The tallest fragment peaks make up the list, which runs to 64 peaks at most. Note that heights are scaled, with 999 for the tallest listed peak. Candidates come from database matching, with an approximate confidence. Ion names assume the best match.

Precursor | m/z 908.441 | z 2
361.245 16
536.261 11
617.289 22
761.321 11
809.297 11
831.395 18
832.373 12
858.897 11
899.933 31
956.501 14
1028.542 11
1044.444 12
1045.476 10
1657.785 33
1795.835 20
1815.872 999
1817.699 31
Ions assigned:
| m/z | ion |
|---|---|
| 361.245 | y3 |
| 956.501 | y9 |
| 617.289 | b7 |
| 1044.444 | b12 |
| 899.933 | precursor-NH3^2 |
| 1815.872 | precursor |
Best hit: KASSAGDGDAPSPNEATLK
Estimated probability: 0.60
Precursor neutral mass: 1814.867 Da

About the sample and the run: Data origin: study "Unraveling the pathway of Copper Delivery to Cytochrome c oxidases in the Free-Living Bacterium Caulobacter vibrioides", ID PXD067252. Taxon: Caulobacter vibrioides NA1000. Sample details: strain: NA1000; material: whole cells. For digestion, trypsin was used. Which instrument? timsTOF Pro.